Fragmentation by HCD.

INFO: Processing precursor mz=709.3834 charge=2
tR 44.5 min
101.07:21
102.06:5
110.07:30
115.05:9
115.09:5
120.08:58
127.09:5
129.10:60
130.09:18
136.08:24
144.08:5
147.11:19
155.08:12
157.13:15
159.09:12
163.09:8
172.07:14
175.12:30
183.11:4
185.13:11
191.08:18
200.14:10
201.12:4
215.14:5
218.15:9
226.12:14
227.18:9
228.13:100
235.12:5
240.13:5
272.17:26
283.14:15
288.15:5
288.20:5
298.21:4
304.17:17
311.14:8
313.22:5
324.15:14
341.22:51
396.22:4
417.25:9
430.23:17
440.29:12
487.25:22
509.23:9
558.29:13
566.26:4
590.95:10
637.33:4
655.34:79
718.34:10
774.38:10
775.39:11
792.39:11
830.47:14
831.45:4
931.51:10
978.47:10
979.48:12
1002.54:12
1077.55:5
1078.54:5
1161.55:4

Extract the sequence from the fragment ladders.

The neutral mass of the precursor (m/z 709.3834, 2+) is 1416.752 Da.

y series | from C-terminus | start H2O + H+ (19.018):
y1 147.11: +128.09 = K
y? 430.23: +283.12 = a gap consistent with P + W
y? 487.25: +57.02 = G
y? 558.29: +71.04 = A
y? 655.34: +97.05 = P
y? 978.47: +323.13 = a gap consistent with H + W
y? 1077.55: +99.08 = V
MH+ exceeds the last y ion by 340.21, corresponding to a stretch of undetermined residues

We read the b series from the N-terminus, starting from a proton (1.007):
b? 115.05: +114.04 = a mass that would fit N, or G + G
b? 228.13: +113.08 = L/I
b? 341.22: +113.09 = L/I
b? 440.29: +99.07 = V
b? 931.51: +491.22 = a stretch of undetermined residues

Putting the steps together: <gap 114.04>LLV<gap 323.13>PAG<gap 283.12>K. This is not a full sequence. Mass does not tell L from I, so L stands for either.

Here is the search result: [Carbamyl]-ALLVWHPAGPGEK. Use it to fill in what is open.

[Carbamyl]-A accounts for the 114.04 gap (calc. 114.043).
WH accounts for the 323.13 gap (calc. 323.138).
PGE accounts for the 283.12 gap (calc. 283.117).
Calculated mass 1416.751 Da; observed 1416.752 Da.

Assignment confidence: 99%
What each peak is:
b2	228.13
y7	655.34
y1-H2O	129.10
b3	341.22
Imm-H	110.07
y5	487.25
y1	147.11
y1-NH3	130.09
y4	430.23
int AGPG	283.14
int WH	324.15
int PAG	226.12
y6	558.29
b4	440.29
y9 13C	979.48
Imm-W	159.09
int GP	155.08
y8-H2O	774.38
a2	200.14
y9	978.47
b8	931.51
b1	115.05
int LL	227.18
int PAGPGE	509.23
Imm-E	102.06
int GP-CO	127.09
int HP	235.12
a3	313.22
y10	1077.55
y7-H2O	637.33